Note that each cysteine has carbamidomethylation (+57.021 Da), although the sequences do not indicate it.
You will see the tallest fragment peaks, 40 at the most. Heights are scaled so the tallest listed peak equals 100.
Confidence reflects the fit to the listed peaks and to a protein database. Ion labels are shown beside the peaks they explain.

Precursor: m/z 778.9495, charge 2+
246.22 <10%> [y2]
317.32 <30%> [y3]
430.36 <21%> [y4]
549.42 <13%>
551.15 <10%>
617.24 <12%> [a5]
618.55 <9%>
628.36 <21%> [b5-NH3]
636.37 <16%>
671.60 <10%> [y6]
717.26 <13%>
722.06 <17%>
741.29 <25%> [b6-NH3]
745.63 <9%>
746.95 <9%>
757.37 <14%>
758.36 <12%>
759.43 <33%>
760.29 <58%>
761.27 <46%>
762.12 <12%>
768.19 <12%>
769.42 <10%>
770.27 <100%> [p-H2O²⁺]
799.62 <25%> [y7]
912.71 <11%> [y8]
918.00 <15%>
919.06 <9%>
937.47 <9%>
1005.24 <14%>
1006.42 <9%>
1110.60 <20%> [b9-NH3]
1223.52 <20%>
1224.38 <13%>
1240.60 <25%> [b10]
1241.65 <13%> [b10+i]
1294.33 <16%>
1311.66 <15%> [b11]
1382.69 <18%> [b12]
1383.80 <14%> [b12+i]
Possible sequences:
  QFQQLIQQLLAAR (prob. 99%)
Error: +0.6 ppm | Source protein: protein-serine/threonine phosphatase (Tb05.30H13.1000, Q57V97) | Protein positions: 120-132 | Taxon: Trypanosoma brucei | Observed mass: 1555.884 Da | Residues the ladder does not order: Q1-L5, Q8-L9

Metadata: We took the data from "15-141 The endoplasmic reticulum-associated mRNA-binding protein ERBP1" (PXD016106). Species of origin: Trypanosoma brucei. Tandem affinity purification of TAP-ERBP1 (IgG sepharose, TEV cleavage, calmodulin column, EGTA elution) from bloodstream-form T. brucei; co-purifying proteins analysed by LC-MS on an LTQ Orbitrap; label-free quantification. Sample details: material: bloodstream-form cells, affinity-purified protein complexes; extract: tandem affinity purification eluate. Digestion: trypsin. Instrument = LTQ Orbitrap; fragmentation = CID. Fragments were measured at unit resolution, so match them within 0.5 m/z.